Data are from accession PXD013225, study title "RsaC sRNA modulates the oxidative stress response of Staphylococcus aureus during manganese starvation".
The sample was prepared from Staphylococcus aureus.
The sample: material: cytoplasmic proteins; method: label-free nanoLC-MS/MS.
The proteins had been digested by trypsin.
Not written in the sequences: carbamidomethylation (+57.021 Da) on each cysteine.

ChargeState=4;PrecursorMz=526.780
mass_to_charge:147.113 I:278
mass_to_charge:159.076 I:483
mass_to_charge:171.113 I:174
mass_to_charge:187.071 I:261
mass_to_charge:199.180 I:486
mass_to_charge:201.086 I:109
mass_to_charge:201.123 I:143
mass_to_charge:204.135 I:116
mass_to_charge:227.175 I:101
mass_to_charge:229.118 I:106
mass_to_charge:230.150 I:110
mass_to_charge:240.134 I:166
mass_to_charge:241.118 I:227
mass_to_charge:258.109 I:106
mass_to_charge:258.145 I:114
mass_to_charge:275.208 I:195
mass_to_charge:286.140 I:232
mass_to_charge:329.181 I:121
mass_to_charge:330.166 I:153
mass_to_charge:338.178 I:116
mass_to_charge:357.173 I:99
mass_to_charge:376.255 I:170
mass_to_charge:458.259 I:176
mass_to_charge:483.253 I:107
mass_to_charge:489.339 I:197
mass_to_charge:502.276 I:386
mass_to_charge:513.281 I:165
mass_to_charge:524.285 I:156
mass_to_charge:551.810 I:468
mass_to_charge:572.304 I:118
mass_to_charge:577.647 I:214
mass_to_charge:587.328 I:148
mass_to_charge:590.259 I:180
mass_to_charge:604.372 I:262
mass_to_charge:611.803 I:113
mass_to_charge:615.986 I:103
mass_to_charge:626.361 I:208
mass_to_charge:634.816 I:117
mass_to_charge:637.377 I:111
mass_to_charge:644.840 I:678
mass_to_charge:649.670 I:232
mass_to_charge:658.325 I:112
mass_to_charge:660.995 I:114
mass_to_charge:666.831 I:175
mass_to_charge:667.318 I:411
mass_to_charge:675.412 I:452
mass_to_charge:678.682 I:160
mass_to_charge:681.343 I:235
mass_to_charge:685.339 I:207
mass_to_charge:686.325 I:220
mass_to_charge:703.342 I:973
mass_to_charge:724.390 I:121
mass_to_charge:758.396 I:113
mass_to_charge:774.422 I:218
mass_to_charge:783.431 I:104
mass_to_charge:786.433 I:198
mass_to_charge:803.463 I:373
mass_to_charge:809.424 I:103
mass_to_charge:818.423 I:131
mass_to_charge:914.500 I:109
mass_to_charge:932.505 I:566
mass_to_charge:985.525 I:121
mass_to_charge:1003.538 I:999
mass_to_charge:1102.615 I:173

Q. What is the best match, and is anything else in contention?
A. MNKTDLIN(deam)AVAEQADLTKK
Probability correct: 99%

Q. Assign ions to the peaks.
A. y1 147.11, int N(deam)A-CO 159.08, int AV 171.11, int N(deam)A 187.07, int LI-CO 199.18, int AE 201.09, int LI 227.18, b4-H2O 2+ 229.12, int KT 230.15, int EQ 258.11, y2 275.21, int N(deam)AV 286.14, int TDL 330.17, y3 376.26, int KTDL 458.26, y4 489.34, y9 2+ 502.28, y10 2+ 551.81, y16 3+ 577.65, y11 2+ 587.33, b5 590.26, y5 604.37, y12 2+ 644.84, y6 675.41, b6-H2O 685.34, b6-NH3 686.33, b6 703.34, y7-NH3 786.43, y7 803.46, y8-H2O 914.50, y8 932.51, y9-H2O 985.53, y9 1003.54, y10 1102.62

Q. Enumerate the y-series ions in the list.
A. y1, y2, y3, y4, y5, y6, y7, y8, y9, y10, y11, y12 and y16.

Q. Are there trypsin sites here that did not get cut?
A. The peptide has 2, after K3 and K18.

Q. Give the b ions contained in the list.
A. b5 and b6.

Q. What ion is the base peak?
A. Assignment for m/z 1003.538: y9, i.e. the last 9 residues (AEQADLTKK), charge 1+.